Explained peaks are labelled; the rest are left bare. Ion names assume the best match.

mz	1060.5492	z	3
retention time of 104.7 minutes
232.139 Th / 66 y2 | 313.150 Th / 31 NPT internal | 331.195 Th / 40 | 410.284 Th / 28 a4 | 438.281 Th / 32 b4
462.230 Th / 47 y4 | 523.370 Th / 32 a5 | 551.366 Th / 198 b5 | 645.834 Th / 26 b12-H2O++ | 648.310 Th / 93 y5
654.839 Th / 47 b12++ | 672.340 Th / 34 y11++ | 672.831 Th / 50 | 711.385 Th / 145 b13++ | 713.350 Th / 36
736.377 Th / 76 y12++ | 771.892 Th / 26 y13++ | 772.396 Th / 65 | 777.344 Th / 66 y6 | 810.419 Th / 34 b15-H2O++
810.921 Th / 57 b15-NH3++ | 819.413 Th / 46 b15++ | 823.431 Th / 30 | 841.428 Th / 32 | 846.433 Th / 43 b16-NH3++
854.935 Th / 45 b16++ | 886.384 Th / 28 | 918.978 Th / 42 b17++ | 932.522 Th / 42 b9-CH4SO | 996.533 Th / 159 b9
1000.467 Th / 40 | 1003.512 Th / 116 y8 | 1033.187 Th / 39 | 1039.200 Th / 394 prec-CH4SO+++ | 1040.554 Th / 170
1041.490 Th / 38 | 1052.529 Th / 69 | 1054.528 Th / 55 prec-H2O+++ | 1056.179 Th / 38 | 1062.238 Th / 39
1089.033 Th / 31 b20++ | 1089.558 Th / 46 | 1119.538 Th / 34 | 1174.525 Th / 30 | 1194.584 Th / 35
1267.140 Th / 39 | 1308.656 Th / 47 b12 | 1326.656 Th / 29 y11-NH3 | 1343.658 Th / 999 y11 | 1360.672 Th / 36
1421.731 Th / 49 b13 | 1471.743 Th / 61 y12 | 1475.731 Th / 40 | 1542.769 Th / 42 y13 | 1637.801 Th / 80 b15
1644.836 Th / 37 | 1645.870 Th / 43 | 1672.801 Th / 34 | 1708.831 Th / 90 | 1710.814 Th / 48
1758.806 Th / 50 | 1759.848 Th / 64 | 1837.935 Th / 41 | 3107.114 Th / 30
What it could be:
  RPAILPM(+15.99)SNPTNLSEAKPQDLIEWTEGR	very likely
PTMs: oxidation on M7
Monoisotopic mass: 3178.6081 Da
Intensity explained: 70%
Bonds covered: 13 of 27
Protein's organism: Bacillus atrophaeus
Precursor neutral mass: 3178.626 Da
Residues the ladder does not order: R1-I4, P6-N9, P10-N12, S14-E15, P18-D20, T25-E26, G27-R28

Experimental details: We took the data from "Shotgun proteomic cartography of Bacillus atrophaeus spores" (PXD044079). Organism: Bacillus atrophaeus ATCC 9372. Conditions of this sample: strain: ATCC 9372; material: spores; extract: SDS-PAGE single band, trypsin digest. Digestion was done with trypsin. Tandem mass spectra were obtained on Q Exactive HF.